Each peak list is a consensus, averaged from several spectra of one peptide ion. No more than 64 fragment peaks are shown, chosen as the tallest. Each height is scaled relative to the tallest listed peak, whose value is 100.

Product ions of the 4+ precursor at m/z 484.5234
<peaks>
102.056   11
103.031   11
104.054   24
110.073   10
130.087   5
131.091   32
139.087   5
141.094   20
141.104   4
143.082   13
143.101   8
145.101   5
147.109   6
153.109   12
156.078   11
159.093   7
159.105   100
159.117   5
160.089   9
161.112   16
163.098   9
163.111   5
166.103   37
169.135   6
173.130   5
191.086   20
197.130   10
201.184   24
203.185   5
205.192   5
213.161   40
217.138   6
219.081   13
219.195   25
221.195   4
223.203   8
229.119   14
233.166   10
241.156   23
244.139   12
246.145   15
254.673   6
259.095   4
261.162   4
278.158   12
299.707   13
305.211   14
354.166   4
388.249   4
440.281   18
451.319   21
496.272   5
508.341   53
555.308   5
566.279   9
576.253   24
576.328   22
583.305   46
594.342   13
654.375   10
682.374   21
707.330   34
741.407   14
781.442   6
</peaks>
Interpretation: [iTRAQ8plex]-DYVVSMLDSLGK[iTRAQ8plex]
Estimated probability: 90%
Competing matches: none close
Calculated mass: 1934.0644 Da; Share of listed intensity explained: 21%; Cleavages seen: 5 of 11; Taxon: Escherichia coli
Interpreted peaks:
mz,ion
451.319,y1
508.341,y2
254.673,y2²⁺
583.305,b2
682.374,b3
781.442,b4
555.308,a2
654.375,a3
104.054,M immonium
305.211,tag ion

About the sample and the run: The origin of the sample is Escherichia coli. The experiment used HCD for fragmentation.